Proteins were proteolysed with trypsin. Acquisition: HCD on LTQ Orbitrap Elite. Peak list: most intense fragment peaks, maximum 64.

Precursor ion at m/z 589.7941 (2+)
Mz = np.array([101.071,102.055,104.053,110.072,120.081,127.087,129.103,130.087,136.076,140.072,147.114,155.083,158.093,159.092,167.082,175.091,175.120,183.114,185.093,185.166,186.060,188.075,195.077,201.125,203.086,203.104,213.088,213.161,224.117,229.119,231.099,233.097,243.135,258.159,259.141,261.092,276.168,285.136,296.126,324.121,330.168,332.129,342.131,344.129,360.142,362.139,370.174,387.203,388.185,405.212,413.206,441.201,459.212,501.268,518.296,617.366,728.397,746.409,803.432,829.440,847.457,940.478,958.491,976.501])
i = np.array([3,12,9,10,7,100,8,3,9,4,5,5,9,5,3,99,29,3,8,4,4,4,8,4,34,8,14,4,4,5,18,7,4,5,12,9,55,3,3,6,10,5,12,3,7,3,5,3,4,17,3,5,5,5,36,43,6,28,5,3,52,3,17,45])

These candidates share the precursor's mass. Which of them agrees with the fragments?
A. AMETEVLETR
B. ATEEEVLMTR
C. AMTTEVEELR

A, that is, AMETEVLETR.

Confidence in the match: 99%
Peak labels: 102.055: Imm-E; 104.053: Imm-M; 158.093: y1-17; 175.091: a2; 175.120: y1; 185.166: VL-28 internal; 201.125: EV-28 internal; 203.086: b2; 203.104: ET-28 internal; 213.088: ET-18 internal; 213.161: VL internal; 229.119: EV internal; 231.099: ET internal; 233.097: ME-28 internal; 243.135: LE internal; 258.159: y2-18; 259.141: y2-17; 261.092: ME internal; 276.168: y2; 330.168: TEV internal; 332.129: b3; 342.131: ETE-18 internal; 344.129: MET-18 internal; 360.142: ETE internal; 362.139: MET internal; 387.203: y3-18; 388.185: y3-17; 405.212: y3; 459.212: ETEV internal; 501.268: y4-17; 518.296: y4; 617.366: y5; 728.397: y6-18; 746.409: y6; 829.440: y7-18; 847.457: y7; 958.491: y8-18; 976.501: y8